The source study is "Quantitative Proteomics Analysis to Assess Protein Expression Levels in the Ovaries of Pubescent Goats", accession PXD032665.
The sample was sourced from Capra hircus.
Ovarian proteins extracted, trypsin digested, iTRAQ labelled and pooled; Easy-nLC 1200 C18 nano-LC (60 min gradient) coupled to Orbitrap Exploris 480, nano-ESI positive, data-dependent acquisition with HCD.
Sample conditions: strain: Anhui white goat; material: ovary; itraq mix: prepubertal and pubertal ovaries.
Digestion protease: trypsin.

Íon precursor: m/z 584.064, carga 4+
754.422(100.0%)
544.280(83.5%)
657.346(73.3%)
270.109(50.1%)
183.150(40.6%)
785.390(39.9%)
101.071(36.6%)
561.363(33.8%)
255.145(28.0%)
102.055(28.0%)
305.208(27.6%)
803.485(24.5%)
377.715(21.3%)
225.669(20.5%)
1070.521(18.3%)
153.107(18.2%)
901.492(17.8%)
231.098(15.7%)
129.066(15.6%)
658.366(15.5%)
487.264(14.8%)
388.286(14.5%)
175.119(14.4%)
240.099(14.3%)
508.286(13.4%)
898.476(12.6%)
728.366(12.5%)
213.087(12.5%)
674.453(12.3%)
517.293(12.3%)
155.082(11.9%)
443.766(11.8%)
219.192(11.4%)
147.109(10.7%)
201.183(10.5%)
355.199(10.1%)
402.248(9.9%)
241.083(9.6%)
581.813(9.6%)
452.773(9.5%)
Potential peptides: {"K[iTRAQ8plex]QLETEEQAAFPLGGASPR": "moderate, 80%", "[iTRAQ8plex]-KQLETEEQAAFPLGGASPR": "very weak, 15%"}
The fragments leave the site open.
Peak annotations under the best match: 101.071 = Imm-Q; 102.055 = Imm-E; 129.066 = internal-GA; 175.119 = y1; 213.087 = internal-ET-H2O; 231.098 = internal-ET; 255.145 = y2-NH3; 377.715 = y8^2+; 402.248 = b4^2+; 443.766 = b5-H2O^2+; 452.773 = b5^2+; 487.264 = y5; 508.286 = b6-H2O^2+; 517.293 = b6^2+; 544.280 = y6; 561.363 = b2; 581.813 = b7^2+; 674.453 = b3; 754.422 = y8; 803.485 = b4; 901.492 = y9